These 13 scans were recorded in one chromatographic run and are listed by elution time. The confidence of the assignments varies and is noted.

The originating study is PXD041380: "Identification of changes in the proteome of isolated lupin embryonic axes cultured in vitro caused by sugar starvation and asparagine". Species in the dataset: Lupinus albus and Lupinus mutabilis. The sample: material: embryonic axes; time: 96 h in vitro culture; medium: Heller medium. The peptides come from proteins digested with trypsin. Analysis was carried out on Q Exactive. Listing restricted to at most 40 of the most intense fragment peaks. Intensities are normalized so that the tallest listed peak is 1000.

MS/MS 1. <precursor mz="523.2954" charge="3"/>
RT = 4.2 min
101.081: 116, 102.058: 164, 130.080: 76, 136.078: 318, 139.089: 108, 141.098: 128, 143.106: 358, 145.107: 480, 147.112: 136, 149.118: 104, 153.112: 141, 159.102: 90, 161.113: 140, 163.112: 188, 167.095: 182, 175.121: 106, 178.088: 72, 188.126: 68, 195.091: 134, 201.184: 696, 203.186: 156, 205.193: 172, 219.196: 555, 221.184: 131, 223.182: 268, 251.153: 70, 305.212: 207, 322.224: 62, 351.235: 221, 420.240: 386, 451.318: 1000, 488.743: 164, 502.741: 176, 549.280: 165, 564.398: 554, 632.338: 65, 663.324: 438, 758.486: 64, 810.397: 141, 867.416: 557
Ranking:
#1 (itraq8)-DENFGHLK(itraq8) [0.99]
Fragment assignments:
305.21 → intact tag
351.24 → y(3)++
420.24 → b(1)
451.32 → y(1)
502.74 → b(6)++
549.28 → b(2)
564.40 → y(2)
663.32 → b(3)
758.49 → y(4)
810.40 → b(4)
867.42 → b(5)

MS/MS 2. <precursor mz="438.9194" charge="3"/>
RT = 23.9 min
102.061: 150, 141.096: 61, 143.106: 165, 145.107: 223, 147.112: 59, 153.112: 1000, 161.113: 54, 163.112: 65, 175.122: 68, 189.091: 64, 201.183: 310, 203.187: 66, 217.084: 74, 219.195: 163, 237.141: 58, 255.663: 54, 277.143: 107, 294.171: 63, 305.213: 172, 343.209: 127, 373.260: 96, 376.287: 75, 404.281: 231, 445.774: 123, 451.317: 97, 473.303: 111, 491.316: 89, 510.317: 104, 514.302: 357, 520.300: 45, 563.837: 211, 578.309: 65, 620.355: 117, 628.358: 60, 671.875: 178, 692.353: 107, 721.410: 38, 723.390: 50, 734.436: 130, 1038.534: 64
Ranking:
#1 (itraq8)-SGENIHVVR [0.90]
Fragment assignments:
175.12 → y(1)
255.66 → y(4)++
305.21 → intact tag
373.26 → y(3)
510.32 → y(4)
578.31 → b(3)
692.35 → b(4)

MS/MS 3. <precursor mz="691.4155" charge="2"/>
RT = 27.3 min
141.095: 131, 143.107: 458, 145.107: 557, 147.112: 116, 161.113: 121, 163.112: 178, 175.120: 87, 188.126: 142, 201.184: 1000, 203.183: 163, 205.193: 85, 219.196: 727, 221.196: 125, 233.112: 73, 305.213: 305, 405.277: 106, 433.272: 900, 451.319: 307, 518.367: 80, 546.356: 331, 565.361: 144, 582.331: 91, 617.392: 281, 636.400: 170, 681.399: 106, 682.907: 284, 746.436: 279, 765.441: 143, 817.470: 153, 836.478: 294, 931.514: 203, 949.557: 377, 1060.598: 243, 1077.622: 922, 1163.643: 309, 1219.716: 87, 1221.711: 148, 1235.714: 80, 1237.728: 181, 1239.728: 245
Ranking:
#1 (itraq8)-QLAEANK(itraq8) [0.99]
Fragment assignments:
305.21 → intact tag
405.28 → a(1)
433.27 → b(1)
451.32 → y(1)
546.36 → b(2)
565.36 → y(2)
617.39 → b(3)
636.40 → y(3)
682.91 → p-NH3++
746.44 → b(4)
765.44 → y(4)
817.47 → b(5)
836.48 → y(5)
931.51 → b(6)
949.56 → y(6)

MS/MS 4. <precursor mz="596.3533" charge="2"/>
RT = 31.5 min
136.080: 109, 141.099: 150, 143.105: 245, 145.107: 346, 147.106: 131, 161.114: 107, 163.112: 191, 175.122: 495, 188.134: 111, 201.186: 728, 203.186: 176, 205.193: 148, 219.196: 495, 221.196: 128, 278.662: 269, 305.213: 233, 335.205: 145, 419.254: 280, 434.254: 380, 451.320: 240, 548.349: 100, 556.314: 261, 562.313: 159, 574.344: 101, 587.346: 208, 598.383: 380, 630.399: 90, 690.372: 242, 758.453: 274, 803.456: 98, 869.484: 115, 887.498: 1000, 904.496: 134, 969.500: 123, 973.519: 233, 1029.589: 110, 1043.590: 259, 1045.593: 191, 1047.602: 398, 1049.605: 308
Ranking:
#1 (itraq8)-EQQITIR [0.99]
Fragment assignments:
175.12 → y(1)
305.21 → intact tag
434.25 → b(1)
562.31 → b(2)
587.35 → p-H2O++
630.40 → y(5)
690.37 → b(3)
758.45 → y(6)
803.46 → b(4)
904.50 → b(5)

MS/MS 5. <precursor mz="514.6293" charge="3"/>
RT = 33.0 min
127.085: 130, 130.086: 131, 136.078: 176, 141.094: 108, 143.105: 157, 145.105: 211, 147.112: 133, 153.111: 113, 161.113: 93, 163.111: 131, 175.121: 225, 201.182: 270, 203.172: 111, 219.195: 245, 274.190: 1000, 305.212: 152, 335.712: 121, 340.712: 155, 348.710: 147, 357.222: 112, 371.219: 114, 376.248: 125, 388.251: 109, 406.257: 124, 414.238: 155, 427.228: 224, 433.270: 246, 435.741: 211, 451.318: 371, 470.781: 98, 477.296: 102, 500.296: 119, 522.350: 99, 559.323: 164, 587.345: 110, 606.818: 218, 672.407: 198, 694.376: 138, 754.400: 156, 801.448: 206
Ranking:
#1 (ac)-EK(itraq8)HEIIGDVR [0.90]
Fragment assignments:
175.12 → y(1)
274.19 → y(2)
305.21 → intact tag
371.22 → b(3)++
427.23 → b(4)-NH3++
435.74 → b(4)++
559.32 → y(5)
587.35 → b(2)-NH3
672.41 → y(6)
801.45 → y(7)

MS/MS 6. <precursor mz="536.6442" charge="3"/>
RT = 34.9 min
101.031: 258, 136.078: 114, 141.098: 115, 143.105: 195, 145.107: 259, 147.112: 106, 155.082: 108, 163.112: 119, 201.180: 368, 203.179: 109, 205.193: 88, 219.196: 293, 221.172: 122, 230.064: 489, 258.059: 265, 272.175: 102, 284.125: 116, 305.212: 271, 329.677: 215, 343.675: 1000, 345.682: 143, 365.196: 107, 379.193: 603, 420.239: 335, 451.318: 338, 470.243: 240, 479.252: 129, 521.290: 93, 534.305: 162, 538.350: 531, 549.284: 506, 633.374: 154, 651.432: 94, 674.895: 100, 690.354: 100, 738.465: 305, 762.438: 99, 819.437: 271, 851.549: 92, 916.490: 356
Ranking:
#1 (itraq8)-DEHAISISK(itraq8) [0.99]
Fragment assignments:
305.21 → intact tag
343.68 → b(3)++
379.19 → b(4)++
420.24 → b(1)
451.32 → y(1)
470.24 → b(6)-H2O++
479.25 → b(6)++
521.29 → a(2)
538.35 → y(2)
549.28 → b(2)
651.43 → y(3)
738.47 → y(4)
851.55 → y(5)

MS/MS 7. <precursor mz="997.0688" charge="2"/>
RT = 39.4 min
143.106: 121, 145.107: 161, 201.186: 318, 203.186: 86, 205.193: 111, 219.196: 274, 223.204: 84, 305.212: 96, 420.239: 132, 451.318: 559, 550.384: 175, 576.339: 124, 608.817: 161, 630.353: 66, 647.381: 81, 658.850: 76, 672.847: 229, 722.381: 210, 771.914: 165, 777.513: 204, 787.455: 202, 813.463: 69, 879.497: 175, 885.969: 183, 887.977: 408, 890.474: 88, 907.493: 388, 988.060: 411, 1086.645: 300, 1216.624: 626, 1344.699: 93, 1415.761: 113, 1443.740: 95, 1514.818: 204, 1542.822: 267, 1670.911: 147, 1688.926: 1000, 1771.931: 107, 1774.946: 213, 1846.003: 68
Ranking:
#1 (itraq8)-DRAPYPPDQVVK(itraq8) [0.99]
Fragment assignments:
305.21 → intact tag
420.24 → b(1)
451.32 → y(1)
550.38 → y(2)
576.34 → b(2)
608.82 → b(8)++
630.35 → b(3)-NH3
647.38 → b(3)
672.85 → b(9)++
722.38 → b(10)++
771.91 → b(11)++
777.51 → y(4)
787.46 → y(11)++
879.50 → a(5)
890.47 → b(5)-NH3
907.49 → b(5)
988.06 → p-H2O++
1086.65 → y(7)
1216.62 → b(8)
1415.76 → a(10)
1443.74 → b(10)
1514.82 → a(11)
1542.82 → b(11)

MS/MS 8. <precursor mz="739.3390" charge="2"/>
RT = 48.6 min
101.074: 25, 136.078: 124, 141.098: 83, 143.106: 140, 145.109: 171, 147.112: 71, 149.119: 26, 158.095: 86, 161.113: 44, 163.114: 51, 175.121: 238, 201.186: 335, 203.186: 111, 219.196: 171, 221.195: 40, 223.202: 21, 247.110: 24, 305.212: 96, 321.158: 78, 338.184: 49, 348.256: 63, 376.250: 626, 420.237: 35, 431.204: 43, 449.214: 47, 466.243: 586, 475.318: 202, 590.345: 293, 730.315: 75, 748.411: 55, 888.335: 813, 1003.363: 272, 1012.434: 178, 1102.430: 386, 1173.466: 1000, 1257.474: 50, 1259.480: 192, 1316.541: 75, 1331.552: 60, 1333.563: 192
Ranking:
#1 (itraq8)-AVDGTC(mmts)DQYR [0.99]
Fragment assignments:
136.08 → Imm-Y
158.10 → y(1)-NH3
175.12 → y(1)
305.21 → intact tag
321.16 → y(2)-NH3
338.18 → y(2)
348.26 → a(1)
376.25 → b(1)
449.21 → y(3)-NH3
466.24 → y(3)
475.32 → b(2)
590.35 → b(3)
748.41 → b(5)
888.34 → y(7)
1003.36 → y(8)
1012.43 → b(7)
1102.43 → y(9)

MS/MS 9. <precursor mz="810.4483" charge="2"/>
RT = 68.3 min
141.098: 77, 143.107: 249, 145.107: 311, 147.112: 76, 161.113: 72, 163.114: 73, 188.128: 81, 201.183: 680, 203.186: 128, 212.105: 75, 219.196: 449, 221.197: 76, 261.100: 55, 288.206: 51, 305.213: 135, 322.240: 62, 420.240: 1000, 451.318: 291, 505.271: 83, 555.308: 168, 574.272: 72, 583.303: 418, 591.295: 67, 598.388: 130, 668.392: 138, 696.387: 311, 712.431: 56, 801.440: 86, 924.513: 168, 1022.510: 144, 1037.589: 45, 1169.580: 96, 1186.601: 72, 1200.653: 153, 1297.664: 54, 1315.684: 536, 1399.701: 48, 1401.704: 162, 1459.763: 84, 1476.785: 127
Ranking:
#1 (itraq8)-DYIDPNFK(itraq8) [0.99]
Fragment assignments:
212.11 → internal PN
305.21 → intact tag
420.24 → b(1)
451.32 → y(1)
555.31 → a(2)
583.30 → b(2)
598.39 → y(2)
668.39 → a(3)
696.39 → b(3)
712.43 → y(3)
801.44 → p-H2O++
924.51 → y(5)
1022.51 → b(6)
1037.59 → y(6)
1169.58 → b(7)
1200.65 → y(7)

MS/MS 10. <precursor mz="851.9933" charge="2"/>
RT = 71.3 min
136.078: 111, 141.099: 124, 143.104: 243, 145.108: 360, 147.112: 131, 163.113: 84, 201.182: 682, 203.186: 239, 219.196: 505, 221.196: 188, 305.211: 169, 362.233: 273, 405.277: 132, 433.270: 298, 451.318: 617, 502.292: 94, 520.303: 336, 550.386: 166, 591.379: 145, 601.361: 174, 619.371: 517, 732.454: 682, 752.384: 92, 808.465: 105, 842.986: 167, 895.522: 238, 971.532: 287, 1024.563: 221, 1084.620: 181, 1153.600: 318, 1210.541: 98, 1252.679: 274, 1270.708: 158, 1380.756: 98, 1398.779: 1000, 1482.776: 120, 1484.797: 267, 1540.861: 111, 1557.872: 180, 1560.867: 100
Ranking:
#1 (itraq8)-GASVIYEEVK(itraq8) [0.99]
Fragment assignments:
136.08 → Imm-Y
305.21 → intact tag
362.23 → b(1)
405.28 → a(2)
433.27 → b(2)
451.32 → y(1)
502.29 → b(3)-H2O
520.30 → b(3)
550.39 → y(2)
591.38 → a(4)
601.36 → b(4)-H2O
619.37 → b(4)
732.45 → b(5)
808.47 → y(4)
842.99 → p-H2O++
895.52 → b(6)
971.53 → y(5)
1024.56 → b(7)
1084.62 → y(6)
1153.60 → b(8)
1252.68 → b(9)
1270.71 → y(8)

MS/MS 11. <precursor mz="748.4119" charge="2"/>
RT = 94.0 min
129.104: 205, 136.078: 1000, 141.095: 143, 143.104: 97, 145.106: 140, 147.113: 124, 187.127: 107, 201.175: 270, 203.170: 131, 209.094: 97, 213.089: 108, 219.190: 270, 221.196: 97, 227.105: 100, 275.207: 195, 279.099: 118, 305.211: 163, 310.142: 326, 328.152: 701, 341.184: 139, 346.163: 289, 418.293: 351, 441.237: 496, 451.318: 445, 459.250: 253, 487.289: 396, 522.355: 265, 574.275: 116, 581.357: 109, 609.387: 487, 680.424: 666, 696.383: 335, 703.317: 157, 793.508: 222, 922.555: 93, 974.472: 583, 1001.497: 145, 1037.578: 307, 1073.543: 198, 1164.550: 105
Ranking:
#1 (ac)-TTTLDEIASAK(itraq8) [0.50]
#2 (ac)-TTTIDEIASAK(itraq8) [0.50]
The I/L forms fit the peaks equally well.
Fragment assignments for the first candidate:
227.11 → b(2)-H2O
305.21 → intact tag
328.15 → b(3)-H2O
346.16 → b(3)
441.24 → b(4)-H2O
451.32 → y(1)
459.25 → b(4)
522.36 → y(2)
574.28 → b(5)
609.39 → y(3)
680.42 → y(4)
703.32 → b(6)
793.51 → y(5)
922.56 → y(6)
974.47 → b(9)
1037.58 → y(7)

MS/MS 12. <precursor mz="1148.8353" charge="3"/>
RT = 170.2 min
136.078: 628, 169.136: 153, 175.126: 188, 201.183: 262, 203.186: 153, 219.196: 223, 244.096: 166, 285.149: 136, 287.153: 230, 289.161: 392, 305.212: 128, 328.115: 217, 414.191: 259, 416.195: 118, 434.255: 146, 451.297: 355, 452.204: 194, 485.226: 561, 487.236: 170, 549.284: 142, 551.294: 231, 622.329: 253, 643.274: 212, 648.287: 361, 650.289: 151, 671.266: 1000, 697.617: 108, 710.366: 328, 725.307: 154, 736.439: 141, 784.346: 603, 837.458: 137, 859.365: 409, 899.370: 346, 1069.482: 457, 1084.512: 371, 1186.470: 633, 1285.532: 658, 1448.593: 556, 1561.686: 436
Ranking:
#1 (itraq8)-EFEC(mmts)PDDVYILDQAEEEGIDLPYSC(mmts)R [0.90]
Fragment assignments:
136.08 → Imm-Y
305.21 → intact tag
328.12 → internal PDD
434.26 → b(1)
671.27 → y(5)
710.37 → b(3)
784.35 → y(6)
859.37 → b(4)
899.37 → y(7)
1069.48 → y(9)
1186.47 → b(7)
1285.53 → b(8)
1448.59 → b(9)
1561.69 → b(10)

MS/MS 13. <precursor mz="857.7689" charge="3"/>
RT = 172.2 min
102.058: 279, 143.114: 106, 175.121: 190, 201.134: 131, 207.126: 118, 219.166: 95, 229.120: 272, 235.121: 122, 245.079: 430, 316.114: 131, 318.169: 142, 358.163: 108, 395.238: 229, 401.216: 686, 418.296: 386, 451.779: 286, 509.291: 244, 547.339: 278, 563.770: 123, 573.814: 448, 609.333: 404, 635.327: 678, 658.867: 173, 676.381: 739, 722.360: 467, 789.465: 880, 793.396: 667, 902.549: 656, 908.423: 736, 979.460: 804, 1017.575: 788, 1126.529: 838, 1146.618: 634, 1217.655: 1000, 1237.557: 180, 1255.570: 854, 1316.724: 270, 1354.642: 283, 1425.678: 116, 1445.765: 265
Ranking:
#1 (itraq8)-IEELLDEAVEFADASPHPER [0.99]
Fragment assignments:
175.12 → y(1)
207.13 → internal PH-CO
229.12 → internal LD
235.12 → internal PH
245.08 → internal DE
316.11 → internal DEA
318.17 → y(5)++
358.16 → internal LDE
401.22 → y(3)
418.30 → b(1)
547.34 → b(2)
563.77 → y(10)++
635.33 → y(5)
676.38 → b(3)
722.36 → y(6)
789.47 → b(4)
793.40 → y(7)
902.55 → b(5)
908.42 → y(8)
979.46 → y(9)
1017.58 → b(6)
1126.53 → y(10)
1146.62 → b(7)
1217.66 → b(8)
1237.56 → y(11)-H2O
1255.57 → y(11)
1316.72 → b(9)
1354.64 → y(12)
1425.68 → y(13)
1445.77 → b(10)